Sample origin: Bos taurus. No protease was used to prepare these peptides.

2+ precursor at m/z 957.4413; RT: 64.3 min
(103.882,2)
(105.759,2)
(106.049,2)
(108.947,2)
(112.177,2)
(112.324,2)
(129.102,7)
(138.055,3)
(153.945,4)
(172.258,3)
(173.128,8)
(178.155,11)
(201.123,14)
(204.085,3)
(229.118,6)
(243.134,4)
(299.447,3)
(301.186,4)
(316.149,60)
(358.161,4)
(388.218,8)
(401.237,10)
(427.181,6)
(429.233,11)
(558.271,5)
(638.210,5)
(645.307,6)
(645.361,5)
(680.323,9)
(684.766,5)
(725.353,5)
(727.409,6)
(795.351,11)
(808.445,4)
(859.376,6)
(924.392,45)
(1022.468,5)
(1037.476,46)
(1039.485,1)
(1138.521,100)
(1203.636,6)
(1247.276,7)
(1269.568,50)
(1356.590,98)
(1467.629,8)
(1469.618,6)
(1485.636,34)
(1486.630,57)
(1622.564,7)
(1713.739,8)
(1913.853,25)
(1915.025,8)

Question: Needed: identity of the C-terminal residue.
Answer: K, that is, lysine.

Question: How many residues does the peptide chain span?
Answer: 17 residues long.

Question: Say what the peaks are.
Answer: [(301.19, "y_3 +GPK"), (388.22, "y_4 +S"), (680.32, "y_6 +EY"), (795.35, "y_7 +D"), (924.39, "y_8 +E"), (1037.48, "y_9 +I"), (1138.52, "y_10 +T"), (1269.57, "y_11 +M"), (1356.59, "y_12 +S"), (1485.64, "y_13 +E"), (1713.74, "y_15 +DI"), (201.12, "b_2 +SL"), (316.15, "b_3 +D"), (429.23, "b_4 +I"), (558.27, "b_5 +E"), (645.31, "b_6 +S"), (129.10, "y_1-H2O"), (1467.63, "y_13-H2O"), (859.38, "b_8-H2O"), (173.13, "a_2"), (401.24, "a_4"), (1913.85, "parent"), (229.12, "LD internal"), (243.13, "IE internal"), (358.16, "DIE internal"), (1486.63, "y_13 13C")]

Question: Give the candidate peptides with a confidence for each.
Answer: SLDIESMTIEDEYSGPK [very strong]

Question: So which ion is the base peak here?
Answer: The signal at m/z 1138.521 is annotated y_10: the last 10 residues (TIEDEYSGPK), charge 1+.

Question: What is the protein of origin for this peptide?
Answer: Serine/threonine-protein phosphatase (PPP5C, F1N719), residues 164 to 180.